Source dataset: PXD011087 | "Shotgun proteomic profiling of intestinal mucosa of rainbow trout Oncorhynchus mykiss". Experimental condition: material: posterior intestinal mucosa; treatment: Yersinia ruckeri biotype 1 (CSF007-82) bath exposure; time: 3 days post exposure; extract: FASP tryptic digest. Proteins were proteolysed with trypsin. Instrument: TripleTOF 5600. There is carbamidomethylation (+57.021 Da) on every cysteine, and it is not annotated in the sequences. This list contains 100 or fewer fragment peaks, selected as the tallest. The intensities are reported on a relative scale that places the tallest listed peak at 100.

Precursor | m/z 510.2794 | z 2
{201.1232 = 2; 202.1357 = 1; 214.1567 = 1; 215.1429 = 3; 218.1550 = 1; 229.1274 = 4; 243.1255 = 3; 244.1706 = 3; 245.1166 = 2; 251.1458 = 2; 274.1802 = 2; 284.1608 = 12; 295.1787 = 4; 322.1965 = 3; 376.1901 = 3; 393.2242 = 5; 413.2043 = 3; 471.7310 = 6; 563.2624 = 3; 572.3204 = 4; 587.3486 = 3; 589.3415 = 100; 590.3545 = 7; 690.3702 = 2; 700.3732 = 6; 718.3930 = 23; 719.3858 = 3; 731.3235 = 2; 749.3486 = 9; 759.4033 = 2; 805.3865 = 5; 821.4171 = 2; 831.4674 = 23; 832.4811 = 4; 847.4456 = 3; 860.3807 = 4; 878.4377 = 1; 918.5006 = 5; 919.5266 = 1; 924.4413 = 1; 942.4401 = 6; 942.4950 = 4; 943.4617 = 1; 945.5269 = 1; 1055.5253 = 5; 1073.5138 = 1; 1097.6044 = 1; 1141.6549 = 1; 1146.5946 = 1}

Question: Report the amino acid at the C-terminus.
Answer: R, that is, arginine.

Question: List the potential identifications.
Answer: TSIEPVAFR [near certain]

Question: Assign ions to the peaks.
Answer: {"201.1232": "SI internal", "274.1802": "a3", "284.1608": "b3-H2O", "295.1787": "y5++", "393.2242": "y3", "413.2043": "b4-H2O", "572.3204": "y5-NH3", "589.3415": "y5", "700.3732": "y6-H2O", "718.3930": "y6", "831.4674": "y7", "918.5006": "y8"}

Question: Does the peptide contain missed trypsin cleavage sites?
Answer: Missed cleavages: none.